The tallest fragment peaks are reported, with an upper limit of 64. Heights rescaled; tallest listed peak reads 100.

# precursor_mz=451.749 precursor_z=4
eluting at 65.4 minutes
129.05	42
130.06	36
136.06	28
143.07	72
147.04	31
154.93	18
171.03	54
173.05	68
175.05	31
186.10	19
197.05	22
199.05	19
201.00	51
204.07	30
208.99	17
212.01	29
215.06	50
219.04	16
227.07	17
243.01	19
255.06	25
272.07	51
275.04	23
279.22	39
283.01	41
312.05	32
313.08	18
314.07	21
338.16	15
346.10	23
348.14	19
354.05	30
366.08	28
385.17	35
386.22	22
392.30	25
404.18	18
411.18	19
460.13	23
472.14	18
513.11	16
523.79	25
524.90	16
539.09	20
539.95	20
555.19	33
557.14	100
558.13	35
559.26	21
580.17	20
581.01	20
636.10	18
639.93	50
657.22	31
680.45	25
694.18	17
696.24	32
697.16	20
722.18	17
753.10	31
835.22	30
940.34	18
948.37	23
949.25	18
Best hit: VAELLLERDAHPNAAGK
Estimated confidence: 99%
Other candidates: none
PTMs: none
Bond coverage: 11 of 16
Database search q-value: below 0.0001
From protein: Ankyrin-1 (ANK1, P16157)
Organism: Homo sapiens
Residues whose order the peaks leave open: V1-A2, L6-A10
Assignments: y(1)-H2O (129.05) | a(2) (143.07) | y(1) (147.04) | b(2) (171.03) | y(2)-H2O (186.10) | y(2) (204.07) | a(3) (272.07) | y(3) (275.04) | y(6)²⁺ (279.22) | y(4) (346.10) | y(5) (460.13) | y(6) (557.14) | y(6) 13C (558.13) | y(12)²⁺ (639.93) | y(7) (694.18) | y(13)²⁺ (696.24) | y(14)²⁺ (753.10)

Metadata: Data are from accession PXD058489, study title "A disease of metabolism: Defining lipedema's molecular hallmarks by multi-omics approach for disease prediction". The sample under study is from Homo sapiens. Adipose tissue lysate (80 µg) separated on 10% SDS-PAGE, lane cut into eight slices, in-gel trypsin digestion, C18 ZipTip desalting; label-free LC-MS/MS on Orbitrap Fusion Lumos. Sample conditions: run type: fraction series; material: subcutaneous adipose tissue; fraction: gel slice 1. Protease used: trypsin. MS/MS acquired on Orbitrap Fusion Lumos. The fragment scans are low resolution (about ±0.5 m/z).